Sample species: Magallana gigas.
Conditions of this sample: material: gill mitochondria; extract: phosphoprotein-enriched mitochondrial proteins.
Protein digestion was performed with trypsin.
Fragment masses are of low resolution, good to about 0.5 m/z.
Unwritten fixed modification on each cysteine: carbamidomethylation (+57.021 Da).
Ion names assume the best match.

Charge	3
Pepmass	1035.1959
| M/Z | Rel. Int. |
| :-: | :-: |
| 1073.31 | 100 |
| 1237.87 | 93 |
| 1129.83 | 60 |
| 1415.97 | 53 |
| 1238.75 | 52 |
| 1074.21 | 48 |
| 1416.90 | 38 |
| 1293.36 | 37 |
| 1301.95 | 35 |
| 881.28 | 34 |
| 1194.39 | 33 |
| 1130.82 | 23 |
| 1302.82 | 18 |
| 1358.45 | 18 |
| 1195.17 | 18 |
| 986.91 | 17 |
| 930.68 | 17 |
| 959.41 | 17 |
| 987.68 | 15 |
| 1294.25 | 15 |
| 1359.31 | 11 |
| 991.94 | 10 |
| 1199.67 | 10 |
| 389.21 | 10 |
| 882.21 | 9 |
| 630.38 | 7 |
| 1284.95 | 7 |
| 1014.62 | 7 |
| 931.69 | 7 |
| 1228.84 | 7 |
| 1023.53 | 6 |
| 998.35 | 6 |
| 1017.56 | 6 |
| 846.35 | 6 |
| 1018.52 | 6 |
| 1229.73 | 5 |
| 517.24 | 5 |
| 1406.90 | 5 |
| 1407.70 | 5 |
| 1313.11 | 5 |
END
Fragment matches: 1073.31 y20 2+; 1237.87 y23 2+; 1129.83 y21 2+; 1415.97 y26 2+; 1301.95 y24 2+; 881.28 y16 2+; 1194.39 y22 2+; 1358.45 y25 2+; 986.91 y18 2+; 930.68 y17 2+; 959.41 b8; 991.94 y27-H2O 3+ or y27-NH3 3+; 389.21 b3; 630.38 b5; 1228.84 y23-H2O 2+; 998.35 b9-H2O; 846.35 b7; 1406.90 y26-H2O 2+
Proposed sequence: ICDLQSEIGDLVSQVEEVRDSALSLISK 90%
Mods: only the fixed ones
Elemental formula: C131H223N35O49S
Calculated monoisotopic mass: 3102.5755 Da
Intensity explained: 60%
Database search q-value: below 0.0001
Protein: Dystrophin (CGI_10026649, K1RM01)
Protein positions: 1678-1705
Species: Magallana gigas